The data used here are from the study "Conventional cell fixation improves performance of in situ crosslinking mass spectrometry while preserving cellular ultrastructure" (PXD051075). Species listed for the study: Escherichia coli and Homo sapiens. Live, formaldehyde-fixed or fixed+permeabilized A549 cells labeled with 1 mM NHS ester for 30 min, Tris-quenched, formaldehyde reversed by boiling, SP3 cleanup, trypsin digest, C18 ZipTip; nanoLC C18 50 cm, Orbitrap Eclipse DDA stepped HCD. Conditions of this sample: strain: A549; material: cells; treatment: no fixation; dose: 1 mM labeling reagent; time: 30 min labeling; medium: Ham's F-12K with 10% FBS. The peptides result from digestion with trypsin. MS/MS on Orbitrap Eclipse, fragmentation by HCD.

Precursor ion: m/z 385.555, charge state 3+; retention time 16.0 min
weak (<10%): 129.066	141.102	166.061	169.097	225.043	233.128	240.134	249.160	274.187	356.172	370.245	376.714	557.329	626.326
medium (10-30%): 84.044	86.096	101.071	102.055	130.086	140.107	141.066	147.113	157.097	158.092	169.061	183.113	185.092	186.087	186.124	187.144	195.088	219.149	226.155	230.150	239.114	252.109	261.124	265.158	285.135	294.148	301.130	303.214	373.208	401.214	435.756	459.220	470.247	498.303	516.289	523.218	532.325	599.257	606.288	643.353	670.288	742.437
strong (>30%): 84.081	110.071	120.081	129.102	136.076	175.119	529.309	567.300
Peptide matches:
1. ANVGAGKK[Propionyl]PKE (prob. 0.30)
2. ANVGAGKKPK[Propionyl]E (prob. 0.10)
The doubt is over which residue is modified.
What each peak is (first sequence): 373.21 is y(3) +PKE | 557.33 is y(4) +K[Propionyl] | 435.76 is y(8)(2+) | 186.09 is b(2) +AN | 169.06 is b(2)-17 | 158.09 is a(2) | 84.04 is imm(E-18) | 84.08 is imm(K-17) | 102.06 is imm(E)